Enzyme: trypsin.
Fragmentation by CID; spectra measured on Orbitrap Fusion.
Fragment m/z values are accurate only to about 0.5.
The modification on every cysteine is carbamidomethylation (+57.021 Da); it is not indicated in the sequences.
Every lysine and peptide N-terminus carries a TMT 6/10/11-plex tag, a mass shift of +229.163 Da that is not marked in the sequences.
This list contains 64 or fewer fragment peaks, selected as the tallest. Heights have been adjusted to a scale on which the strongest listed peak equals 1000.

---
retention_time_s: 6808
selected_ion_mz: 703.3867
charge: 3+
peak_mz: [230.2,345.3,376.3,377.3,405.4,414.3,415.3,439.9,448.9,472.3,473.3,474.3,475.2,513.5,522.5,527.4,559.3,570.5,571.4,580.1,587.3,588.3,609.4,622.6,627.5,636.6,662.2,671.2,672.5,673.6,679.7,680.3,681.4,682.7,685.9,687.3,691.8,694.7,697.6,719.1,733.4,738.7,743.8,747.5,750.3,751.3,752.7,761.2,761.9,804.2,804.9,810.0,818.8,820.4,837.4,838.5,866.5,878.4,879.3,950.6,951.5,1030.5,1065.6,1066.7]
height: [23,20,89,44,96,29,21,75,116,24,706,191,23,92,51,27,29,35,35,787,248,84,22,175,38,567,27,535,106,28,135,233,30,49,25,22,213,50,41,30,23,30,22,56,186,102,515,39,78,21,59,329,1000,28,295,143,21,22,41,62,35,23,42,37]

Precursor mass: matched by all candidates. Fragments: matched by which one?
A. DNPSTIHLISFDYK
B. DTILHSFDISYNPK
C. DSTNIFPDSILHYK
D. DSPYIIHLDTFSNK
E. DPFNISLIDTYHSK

It is B, DTILHSFDISYNPK.

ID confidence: 99%
Explained peaks:
345.3 → b1
376.3 → y1
405.4 → b5^2+
448.9 → b6^2+
473.3 → y2
474.3 → y2 iso1
513.5 → b7-H2O^2+
559.3 → b3
580.1 → b8^2+
587.3 → y3
588.3 → y3 iso1
636.6 → b9^2+
672.5 → b4
673.6 → b4 iso1
680.3 → b10^2+
719.1 → y10^2+
733.4 → y4-NH3
750.3 → y4
751.3 → y4 iso1
818.8 → b12^2+
820.4 → y5-NH3
837.4 → y5
838.5 → y5 iso1
878.4 → b6-H2O
950.6 → y6
951.5 → y6 iso1
1065.6 → y7